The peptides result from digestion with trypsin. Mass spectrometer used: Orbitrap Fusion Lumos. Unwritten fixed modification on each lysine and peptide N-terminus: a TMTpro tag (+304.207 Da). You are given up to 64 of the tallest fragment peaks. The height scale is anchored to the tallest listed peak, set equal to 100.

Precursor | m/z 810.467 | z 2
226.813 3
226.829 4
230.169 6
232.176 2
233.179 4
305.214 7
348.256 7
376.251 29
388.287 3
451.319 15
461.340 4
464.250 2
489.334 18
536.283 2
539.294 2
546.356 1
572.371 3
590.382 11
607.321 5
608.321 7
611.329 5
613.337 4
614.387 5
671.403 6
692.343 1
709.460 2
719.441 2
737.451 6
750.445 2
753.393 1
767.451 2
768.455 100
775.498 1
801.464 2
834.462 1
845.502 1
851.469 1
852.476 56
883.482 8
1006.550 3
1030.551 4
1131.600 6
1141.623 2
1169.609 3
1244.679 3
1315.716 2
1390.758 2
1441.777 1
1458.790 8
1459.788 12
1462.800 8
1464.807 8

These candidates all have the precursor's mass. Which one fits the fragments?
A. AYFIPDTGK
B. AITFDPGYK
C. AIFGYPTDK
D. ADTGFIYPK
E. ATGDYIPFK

Best fit: B
Matched b and y ions per candidate: 4 for A, 15 for B, 7 for C, 4 for D and 4 for E.

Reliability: 0.99
Peaks accounted for:
- y(1), 451.32
- y(2), 614.39
- y(3), 671.40
- y(4), 768.46
- y(5), 883.48
- y(6), 1030.55
- y(7), 1131.60
- y(8), 1244.68
- b(1), 376.25
- b(2), 489.33
- b(3), 590.38
- b(4), 737.45
- b(5), 852.48
- b(7), 1006.55
- b(8), 1169.61
- y(4)-H2O, 750.45
- b(3)-H2O, 572.37
- b(4)-H2O, 719.44
- b(5)-H2O, 834.46
- a(1), 348.26
- a(2), 461.34
- a(4), 709.46
- a(8), 1141.62
- prec-H2O^2+, 801.46
- intact tag, 305.21